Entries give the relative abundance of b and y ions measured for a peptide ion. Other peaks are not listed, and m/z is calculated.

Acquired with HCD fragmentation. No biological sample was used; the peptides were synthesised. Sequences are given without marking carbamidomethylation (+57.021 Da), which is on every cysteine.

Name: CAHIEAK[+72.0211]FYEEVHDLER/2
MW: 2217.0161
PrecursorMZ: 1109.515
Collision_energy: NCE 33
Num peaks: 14
175.119 41 y1+
417.246 36 y3+
532.273 29 y4+
669.331 33 y5+
768.400 29 y6+
897.442 25 y7+
993.981 21 y15++
1026.485 37 y8+
1189.548 73 y9+
1336.617 100 y10+
1536.733 41 y11+
1607.770 54 y12+
1736.813 89 y13+
1849.897 27 y14+

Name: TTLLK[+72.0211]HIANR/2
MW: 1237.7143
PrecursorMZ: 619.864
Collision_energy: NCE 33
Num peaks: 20
175.119 32 y1+
203.103 24 b2+
289.162 8 y2+
305.675 7 y5++
316.187 21 b3+
360.199 30 y3+
405.733 20 y6++
429.271 7 b4+
462.275 17 y7++
473.283 32 y4+
518.817 28 y8++
569.341 12 y9++
610.342 100 y5+
629.387 4 b5+
766.446 10 b6+
810.458 85 y6+
879.530 6 b7+
923.542 58 y7+
1036.626 42 y8+
1137.674 3 y9+

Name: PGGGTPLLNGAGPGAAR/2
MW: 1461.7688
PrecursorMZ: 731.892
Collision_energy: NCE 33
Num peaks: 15
155.081 14 b2+
175.119 19 y1+
212.103 17 b3+
246.156 4 y2+
269.124 29 b4+
317.193 4 y3+
370.172 36 b5+
374.215 3 y4+
467.225 4 b6+
471.267 8 y5+
528.289 21 y6+
580.309 10 b7+
599.326 6 y7+
656.347 100 y8+
693.393 5 b8+

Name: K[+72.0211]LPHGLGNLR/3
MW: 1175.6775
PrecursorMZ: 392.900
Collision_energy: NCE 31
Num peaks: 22
175.119 39 y1+
201.627 1 y3++
206.134 1 b3++
230.137 1 y4++
274.663 25 b4++
288.203 14 y2+
303.174 17 b5++
314.207 11 b2+
315.190 2 y6++
383.720 100 y7++
402.246 4 y3+
411.260 6 b3+
432.246 58 y8++
445.248 3 b8++
459.267 45 y4+
488.788 6 y9++
548.319 2 b4+
572.352 15 y5+
605.341 5 b5+
629.373 65 y6+
766.432 3 y7+
775.446 1 b7+

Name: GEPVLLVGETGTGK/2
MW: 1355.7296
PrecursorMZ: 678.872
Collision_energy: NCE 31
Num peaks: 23
147.113 22 y1+
187.071 29 b2+
204.134 11 y2+
284.124 27 b3+
305.182 8 y3+
325.161 1 y7++
362.203 15 y4+
383.193 19 b4+
431.237 1 y9++
463.251 28 y5+
496.277 26 b5+
585.840 28 y12++
592.294 14 y6+
609.361 16 b6+
649.315 100 y7+
708.429 8 b7+
748.384 75 y8+
765.451 1 b8+
861.468 91 y9+
974.552 83 y10+
995.541 1 b10+
1073.620 11 y11+
1170.673 13 y12+